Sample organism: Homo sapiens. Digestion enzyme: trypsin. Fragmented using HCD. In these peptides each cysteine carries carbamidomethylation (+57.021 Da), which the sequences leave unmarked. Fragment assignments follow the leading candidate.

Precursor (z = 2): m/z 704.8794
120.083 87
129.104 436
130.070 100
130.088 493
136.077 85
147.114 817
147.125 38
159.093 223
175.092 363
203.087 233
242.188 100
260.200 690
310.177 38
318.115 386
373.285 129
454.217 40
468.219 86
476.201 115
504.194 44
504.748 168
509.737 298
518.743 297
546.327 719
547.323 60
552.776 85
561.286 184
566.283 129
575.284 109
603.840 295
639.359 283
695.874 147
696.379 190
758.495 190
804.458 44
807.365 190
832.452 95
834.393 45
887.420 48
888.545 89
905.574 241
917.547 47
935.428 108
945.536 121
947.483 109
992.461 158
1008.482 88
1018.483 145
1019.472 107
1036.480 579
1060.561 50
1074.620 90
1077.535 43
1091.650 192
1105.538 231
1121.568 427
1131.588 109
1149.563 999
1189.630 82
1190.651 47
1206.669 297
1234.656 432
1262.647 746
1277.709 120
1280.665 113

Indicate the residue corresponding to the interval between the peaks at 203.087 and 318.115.
The gap amounts to 115.028; the matching residue is aspartate (D) at residue mass 115.027.

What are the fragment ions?
- y1 +K, 147.114
- y2 +L, 260.200
- y3 +L, 373.285
- y6 +RQT, 758.495
- y8 +WF, 1091.650
- y8²⁺, 546.327
- y9 +D, 1206.669
- y9²⁺, 603.840
- y10 +A, 1277.709
- y10²⁺, 639.359
- b2 +MA, 203.087
- b3 +D, 318.115
- b4 +W, 504.194
- b6 +FR, 807.365
- b7 +Q, 935.428
- b7²⁺, 468.219
- b8 +T, 1036.480
- b8²⁺, 518.743
- b9 +L, 1149.563
- b9²⁺, 575.284
- b10 +L, 1262.647
- y1-H2O, 129.104
- y1-NH3, 130.088
- y2-H2O, 242.188
- y7-NH3, 888.545
- y8-NH3, 1074.620
- b8-H2O²⁺, 509.737
- b9-H2O²⁺, 566.283
- a2, 175.092
- a4, 476.201
- a8, 1008.482
- a9, 1121.568
- a10, 1234.656
- precursor-H2O²⁺, 695.874
- imm(F), 120.083
- imm(W), 159.093
- precursor-H2O²⁺ 13C, 696.379

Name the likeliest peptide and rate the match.
1) MADWFRQTLLK: almost certain